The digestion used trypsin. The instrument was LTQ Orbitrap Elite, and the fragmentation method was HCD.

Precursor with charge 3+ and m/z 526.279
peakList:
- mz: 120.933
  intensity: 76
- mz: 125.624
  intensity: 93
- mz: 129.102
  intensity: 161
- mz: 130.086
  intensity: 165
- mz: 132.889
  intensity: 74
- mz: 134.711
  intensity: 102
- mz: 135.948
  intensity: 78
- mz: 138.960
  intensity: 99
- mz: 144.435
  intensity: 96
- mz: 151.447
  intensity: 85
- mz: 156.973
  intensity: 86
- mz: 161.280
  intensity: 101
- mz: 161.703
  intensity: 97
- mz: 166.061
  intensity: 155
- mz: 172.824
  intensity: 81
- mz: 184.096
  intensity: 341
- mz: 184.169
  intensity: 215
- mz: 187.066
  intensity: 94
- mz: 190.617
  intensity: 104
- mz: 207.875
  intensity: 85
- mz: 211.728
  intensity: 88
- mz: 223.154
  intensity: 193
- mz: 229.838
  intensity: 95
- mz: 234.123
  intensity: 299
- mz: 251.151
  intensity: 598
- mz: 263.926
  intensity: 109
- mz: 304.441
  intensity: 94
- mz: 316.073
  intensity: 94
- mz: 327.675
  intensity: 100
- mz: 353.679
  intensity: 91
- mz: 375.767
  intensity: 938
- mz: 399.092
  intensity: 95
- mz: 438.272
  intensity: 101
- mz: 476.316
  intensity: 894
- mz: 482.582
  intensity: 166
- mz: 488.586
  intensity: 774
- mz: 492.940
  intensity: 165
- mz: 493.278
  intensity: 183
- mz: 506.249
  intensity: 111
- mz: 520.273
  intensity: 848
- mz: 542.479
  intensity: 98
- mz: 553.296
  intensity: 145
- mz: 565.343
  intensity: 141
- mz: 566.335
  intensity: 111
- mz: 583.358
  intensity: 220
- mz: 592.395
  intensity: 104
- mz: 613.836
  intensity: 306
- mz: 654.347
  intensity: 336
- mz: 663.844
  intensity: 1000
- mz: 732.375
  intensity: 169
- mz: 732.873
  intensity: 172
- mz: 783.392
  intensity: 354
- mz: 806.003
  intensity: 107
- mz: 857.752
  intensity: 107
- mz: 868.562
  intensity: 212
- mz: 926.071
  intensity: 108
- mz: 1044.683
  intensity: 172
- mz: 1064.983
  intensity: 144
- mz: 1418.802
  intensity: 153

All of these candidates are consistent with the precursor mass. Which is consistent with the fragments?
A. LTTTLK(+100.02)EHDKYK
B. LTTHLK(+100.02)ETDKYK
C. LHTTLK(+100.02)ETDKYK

C, sequence LHTTLK(+100.02)ETDKYK.

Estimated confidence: 99%
Peak assignments:
- y1-H2O+, 129.10
- y1-NH3+, 130.09
- a2+, 223.15
- b2+, 251.15
- y5++, 327.68
- y3+, 438.27
- y11+++, 488.59
- y7++, 506.25
- precursor-H2O+++, 520.27
- y4+, 553.30
- b5+, 566.34
- y5+, 654.35
- y10++, 663.84
- y11++, 732.38
- y11++ isotope, 732.87
- y6+, 783.39